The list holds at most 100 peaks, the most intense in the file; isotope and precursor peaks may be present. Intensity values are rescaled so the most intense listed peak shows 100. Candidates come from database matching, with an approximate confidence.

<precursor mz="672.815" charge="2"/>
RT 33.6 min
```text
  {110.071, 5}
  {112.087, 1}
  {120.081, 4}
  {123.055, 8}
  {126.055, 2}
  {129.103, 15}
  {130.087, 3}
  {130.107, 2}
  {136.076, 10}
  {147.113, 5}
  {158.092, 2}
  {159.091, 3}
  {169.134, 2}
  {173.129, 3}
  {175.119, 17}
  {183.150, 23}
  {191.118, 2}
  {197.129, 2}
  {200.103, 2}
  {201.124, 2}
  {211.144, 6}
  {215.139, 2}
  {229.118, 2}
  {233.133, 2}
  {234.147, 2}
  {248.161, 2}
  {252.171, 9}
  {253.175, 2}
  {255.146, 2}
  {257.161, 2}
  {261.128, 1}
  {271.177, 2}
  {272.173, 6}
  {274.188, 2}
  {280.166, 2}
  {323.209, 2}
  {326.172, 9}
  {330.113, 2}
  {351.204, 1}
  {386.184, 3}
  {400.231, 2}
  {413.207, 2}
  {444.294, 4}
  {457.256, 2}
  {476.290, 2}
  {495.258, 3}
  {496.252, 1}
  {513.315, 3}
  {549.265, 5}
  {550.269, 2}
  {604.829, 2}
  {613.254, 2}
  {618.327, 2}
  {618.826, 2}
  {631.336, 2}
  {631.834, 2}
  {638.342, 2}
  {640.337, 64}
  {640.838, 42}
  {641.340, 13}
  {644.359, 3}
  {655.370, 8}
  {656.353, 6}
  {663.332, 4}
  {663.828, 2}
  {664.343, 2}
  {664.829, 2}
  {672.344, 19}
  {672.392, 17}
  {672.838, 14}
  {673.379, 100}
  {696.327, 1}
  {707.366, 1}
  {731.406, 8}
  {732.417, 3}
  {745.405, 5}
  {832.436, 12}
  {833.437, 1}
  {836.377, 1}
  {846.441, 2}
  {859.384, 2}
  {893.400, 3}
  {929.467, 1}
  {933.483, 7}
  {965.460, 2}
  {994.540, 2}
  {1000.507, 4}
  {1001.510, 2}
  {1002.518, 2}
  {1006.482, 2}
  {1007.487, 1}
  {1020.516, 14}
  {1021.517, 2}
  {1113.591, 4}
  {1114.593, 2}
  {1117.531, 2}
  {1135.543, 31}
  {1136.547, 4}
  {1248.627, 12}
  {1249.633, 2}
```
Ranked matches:
1) EAM(ox)QMIDVYTK (confidence 0.90)
Mods: oxidation on M3
Chemical formula: C57H93N13O20S2
Explained intensity: 6%
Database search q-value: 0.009
Stretches of unproven order: E1-Y9
Fragment matches:
147.11,y1
248.16,y2
129.10,y1-18
130.09,y1-17
330.11,b3-18
136.08,immonium Y
130.11,y1-18 M+1

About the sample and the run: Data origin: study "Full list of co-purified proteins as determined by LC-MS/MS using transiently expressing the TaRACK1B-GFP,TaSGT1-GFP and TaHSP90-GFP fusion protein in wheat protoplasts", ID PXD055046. The sample originates from Triticum aestivum. Experimental condition: material: protoplasts; genotype: transient expression of TaSGT1-GFP; treatment: bait TaSGT1-GFP; time: 16 h after transfection; extract: immunoprecipitation eluate. Peptides were produced with trypsin as the protease. Fragmentation technique: HCD.